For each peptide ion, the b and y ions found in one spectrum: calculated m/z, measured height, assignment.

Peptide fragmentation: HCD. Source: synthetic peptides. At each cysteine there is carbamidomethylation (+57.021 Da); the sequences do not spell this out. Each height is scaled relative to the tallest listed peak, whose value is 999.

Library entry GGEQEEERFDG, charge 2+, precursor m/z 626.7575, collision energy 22
115.0502 120 b2
191.0663 220 y2
244.0928 220 b3
338.1347 180 y3
372.1514 280 b4
458.1938 140 b8^2+
494.2358 360 y4
501.1940 250 b5
505.2147 370 y8^2+
531.7280 160 b9^2+
569.7360 150 y9^2+
589.2415 999 b10^2+
598.2467 70 y10^2+
623.2784 440 y5
630.2366 130 b6
752.3210 689 y6
759.2792 120 b7
881.3635 799 y7
915.3802 310 b8
1009.4221 270 y8
1062.4487 230 b9
1138.4647 20 y9

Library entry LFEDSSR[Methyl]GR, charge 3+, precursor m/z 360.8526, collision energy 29
175.1190 30 y1
232.1404 70 y2
245.1482 10 y4^2+
261.1598 20 b2
288.6642 719 y5^2+
346.1777 240 y6^2+
410.6990 679 y7^2+
484.2332 999 y8^2+
576.3212 10 y5
691.3482 10 y6

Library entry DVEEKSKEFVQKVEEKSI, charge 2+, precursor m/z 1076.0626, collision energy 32
215.1026 500 b2
344.1452 666 b3
347.2289 666 y3
473.1878 416 b4
476.2715 291 y4
601.2828 83 b5
605.3141 333 y5
688.3148 333 b6
704.3825 208 y6
724.3750 208 b12^2+
732.4089 83 y12^2+
773.9092 250 b13^2+
816.4098 208 b7
832.4775 250 y7
838.4305 208 b14^2+
839.9724 250 y14^2+
902.9518 541 b15^2+
904.4937 291 y15^2+
945.4524 250 b8
960.5360 291 y8
966.9993 999 b16^2+
969.0150 166 y16^2+
1010.5153 541 b17^2+
1018.5491 166 y17^2+
1059.6045 208 y9
1092.5208 208 b9
1191.5892 291 b10
1206.6729 125 y10
1319.6478 125 b11
1335.7155 166 y11
1447.7427 166 b12

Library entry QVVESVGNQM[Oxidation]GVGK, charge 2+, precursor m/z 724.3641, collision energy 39
147.1128 208 y1
204.1343 958 y2
228.1343 999 b2
303.2027 229 y3
327.2027 250 b3
360.2242 645 y4
456.2453 21 b4
507.2596 479 y5
635.3181 62 y6
749.3610 62 y7
806.3825 354 y8
905.4509 125 y9
992.4830 104 y10
1121.5255 62 y11
1220.5940 62 y12

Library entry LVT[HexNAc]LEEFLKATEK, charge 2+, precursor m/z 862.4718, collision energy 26
147.1128 280 y1
213.1598 659 b2
276.1554 250 y2
377.2031 350 y3
448.2402 679 y4
576.3351 699 y5
604.3321 260 y10^2+
689.4192 380 y6
756.3956 100 y11^2+
836.4876 639 y7
965.5302 859 y8
1094.5729 999 y9
1207.6569 679 y10

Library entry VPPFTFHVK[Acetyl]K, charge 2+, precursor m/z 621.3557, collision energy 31
147.1128 30 y1
197.1284 150 b2
317.2183 90 y2
416.2867 40 y3
474.7687 20 y7^2+
523.2951 180 y8^2+
553.3456 50 y4
571.8215 999 y9^2+
700.4141 50 y5
801.4617 80 y6
826.4246 40 b7
948.5302 70 y7
1045.5829 629 y8
1142.6357 20 y9

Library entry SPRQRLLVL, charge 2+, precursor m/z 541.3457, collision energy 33
132.1019 413 y1
185.0921 152 b2
231.1703 739 y2
313.1801 586 b5^2+
341.1932 152 b3
369.7221 195 b6^2+
426.2641 652 b7^2+
449.3033 304 y7^2+
469.2518 65 b4
475.7983 999 b8^2+
497.8297 456 y8^2+
613.4396 152 y5
625.3528 87 b5
741.4981 478 y6
851.5210 65 b7